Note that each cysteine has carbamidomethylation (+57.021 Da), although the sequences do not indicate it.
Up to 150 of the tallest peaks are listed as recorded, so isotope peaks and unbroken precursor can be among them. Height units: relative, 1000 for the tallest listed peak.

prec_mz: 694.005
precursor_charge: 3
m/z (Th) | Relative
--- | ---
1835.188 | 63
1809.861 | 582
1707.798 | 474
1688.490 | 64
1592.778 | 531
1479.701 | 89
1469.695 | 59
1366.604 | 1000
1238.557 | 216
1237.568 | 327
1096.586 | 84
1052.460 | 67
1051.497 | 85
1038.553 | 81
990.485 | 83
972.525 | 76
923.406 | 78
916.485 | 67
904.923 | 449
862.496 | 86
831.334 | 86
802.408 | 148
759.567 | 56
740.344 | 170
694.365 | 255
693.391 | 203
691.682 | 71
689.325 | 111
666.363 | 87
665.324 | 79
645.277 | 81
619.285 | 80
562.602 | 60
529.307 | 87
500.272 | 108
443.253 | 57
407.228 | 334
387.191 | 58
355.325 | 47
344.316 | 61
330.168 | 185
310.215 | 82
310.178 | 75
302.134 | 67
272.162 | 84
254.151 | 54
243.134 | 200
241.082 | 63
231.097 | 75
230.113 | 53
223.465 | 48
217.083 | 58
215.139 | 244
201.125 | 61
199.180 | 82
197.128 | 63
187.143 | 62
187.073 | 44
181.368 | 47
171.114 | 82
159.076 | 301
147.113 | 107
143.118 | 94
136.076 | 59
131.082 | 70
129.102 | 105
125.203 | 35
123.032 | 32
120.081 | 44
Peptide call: TGLTDLIEGEKEEEEPYK [near certain, 99%]
Modified residues: none
Bonds covered: 13 of 17
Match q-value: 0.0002
Species: Trichoplusia ni
Residues the ladder does not order: T1-G2, G9-E10
Peak annotations: 129.10: y1-H2O; 131.08: a2; 136.08: imm Y; 143.12: internal-GL-CO; 147.11: y1; 159.08: b2; 171.11: internal-GL; 187.07: internal-EG; 187.14: internal-LT-CO; 197.13: internal-LT-H2O; 215.14: internal-LT; 217.08: internal-TD; 243.13: internal-IE; 254.15: b3-H2O; 272.16: b3; 310.18: y2; 330.17: internal-LTD; 387.19: internal-EKE; 407.23: y3; 443.25: internal-LTDL; 619.29: y10^2; 665.32: y5; 740.34: y12^2; 904.92: y15^2; 923.41: y7; 1051.50: y8; 1237.57: y10; 1366.60: y11; 1479.70: y12; 1592.78: y13; 1707.80: y14

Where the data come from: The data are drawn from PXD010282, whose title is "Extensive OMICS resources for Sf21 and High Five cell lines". The study covers Spodoptera frugiperda and Trichoplusia ni. Recorded for this sample: strain: High Five; material: cells; extract: tryptic peptides, high pH reversed-phase prefractionated; method: MaxQuant Andromeda peak list, HCD FTMS. Peptides were generated by digestion with trypsin. Processing: isotope clusters collapsed and converted to charge 1; other peaks left as measured.